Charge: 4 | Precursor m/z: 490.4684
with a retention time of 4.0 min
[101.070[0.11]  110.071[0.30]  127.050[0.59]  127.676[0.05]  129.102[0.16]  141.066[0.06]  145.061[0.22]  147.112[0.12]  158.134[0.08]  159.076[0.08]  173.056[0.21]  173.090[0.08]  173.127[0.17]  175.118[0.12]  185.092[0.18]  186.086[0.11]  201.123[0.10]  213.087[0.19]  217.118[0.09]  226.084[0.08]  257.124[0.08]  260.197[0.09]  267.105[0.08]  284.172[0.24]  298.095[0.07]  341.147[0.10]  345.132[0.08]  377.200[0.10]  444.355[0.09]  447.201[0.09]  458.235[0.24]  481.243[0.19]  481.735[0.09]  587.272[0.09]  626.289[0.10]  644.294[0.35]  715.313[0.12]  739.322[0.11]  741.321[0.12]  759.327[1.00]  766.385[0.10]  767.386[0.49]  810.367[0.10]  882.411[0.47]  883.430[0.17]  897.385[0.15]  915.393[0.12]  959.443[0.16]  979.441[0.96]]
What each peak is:
y1 +K 147.112
y2 +H 284.172
y4 +SS 458.235
y5 +E 587.272
y6 +G 644.294
y7 +D 759.327
y9 +SL 959.443
b2 +GD 173.056
y1-H2O 129.102
y6-H2O 626.289
y7-H2O 741.321
a2 145.061
Imm-H 110.071
First choice: GDGTC[+57.0215]HVTTASLDGESSHK
P(correct): 0.90
Share of listed intensity explained: 36%; Bond coverage: 8 of 18; Stretches of unproven order: G1-D2, G3-A10, S11-L12

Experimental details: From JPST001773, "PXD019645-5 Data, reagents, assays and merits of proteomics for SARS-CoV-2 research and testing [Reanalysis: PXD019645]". Deep-scale proteomes of cell line models used in SARS-CoV-2 research (Calu-3, Caco-2, ACE2-transfected A549, Vero E6) and proteome changes upon viral infection of Vero E6 cells, reanalysed here. Proteolytic enzyme: trypsin. For these measurements the instrument was Orbitrap Fusion Lumos.